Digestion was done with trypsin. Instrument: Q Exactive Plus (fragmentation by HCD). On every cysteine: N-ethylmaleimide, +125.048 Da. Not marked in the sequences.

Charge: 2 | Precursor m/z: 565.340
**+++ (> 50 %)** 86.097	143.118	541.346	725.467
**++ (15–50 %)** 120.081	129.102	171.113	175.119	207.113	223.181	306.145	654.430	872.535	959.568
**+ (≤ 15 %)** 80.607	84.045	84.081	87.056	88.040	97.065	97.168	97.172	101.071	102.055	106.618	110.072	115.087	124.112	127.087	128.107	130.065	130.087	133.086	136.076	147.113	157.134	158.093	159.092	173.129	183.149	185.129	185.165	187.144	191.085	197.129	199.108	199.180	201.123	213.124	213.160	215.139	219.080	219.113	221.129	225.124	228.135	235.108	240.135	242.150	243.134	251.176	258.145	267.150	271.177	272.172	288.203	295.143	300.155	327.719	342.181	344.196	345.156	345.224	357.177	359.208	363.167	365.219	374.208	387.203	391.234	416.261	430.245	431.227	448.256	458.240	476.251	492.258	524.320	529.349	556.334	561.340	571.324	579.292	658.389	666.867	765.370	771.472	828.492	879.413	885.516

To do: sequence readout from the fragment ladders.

With m/z 565.340 and charge 2+, the precursor has a neutral mass of 1128.665 Da.

y ladder as read from the C-terminus, with water plus a proton (19.018) as the base:
y1 175.119: +156.101 = R
y2 288.203: +113.084 = L/I
y3 345.224: +57.021 = G
y5 541.346: +196.122 = a gap (could be P + V, in either order)
y6 654.430: +113.084 = L/I
y7 725.467: +71.037 = A
y8 872.535: +147.068 = F
y9 959.568: +87.033 = S
From the end of the y ladder to the whole peptide (MH+): 170.10 = a gap (could be A + V, or G + L/I, in either order)

b ladder, starting at 1.007 for a proton, read from the N-terminus:
b2 171.113: +170.106 = a gap (could be A + V, or G + L/I, in either order)
b3 258.145: +87.032 = S
b5 476.251: +218.106 = a gap (could be A + F, in either order)

These singly charged ions give only part of the sequence: <gap 170.106>SFAL<gap 196.122>GLR. L is written for L/I.

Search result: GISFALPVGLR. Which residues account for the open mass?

- GI: calculated 170.106, observed 170.106
- PV: calculated 196.121, observed 196.122
The peptide's calculated mass is 1128.666 Da.

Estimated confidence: near certain, 99%
Ion assignments:
* 86.097 = imm. L/I
* 120.081 = imm. F
* 143.118 = a2+
* 157.134 = internal AL-CO
* 158.093 = y1-NH3+
* 171.113 = b2+
* 173.129 = internal IS-CO
* 175.119 = y1+
* 185.129 = internal AL
* 197.129 = internal PV
* 201.123 = internal IS
* 207.113 = internal SF-CO
* 219.113 = internal FA
* 235.108 = internal SF
* 240.135 = b3-H2O+
* 258.145 = b3+
* 271.177 = y5++
* 288.203 = y2+
* 306.145 = internal SFA
* 327.719 = y6++
* 345.224 = y3+
* 387.203 = b4-H2O+
* 448.256 = a5+
* 458.240 = b5-H2O+
* 476.251 = b5+
* 524.320 = y5-NH3+
* 541.346 = y5+
* 556.334 = precursor-H2O++
* 571.324 = b6-H2O+
* 654.430 = y6+
* 725.467 = y7+
* 872.535 = y8+
* 959.568 = y9+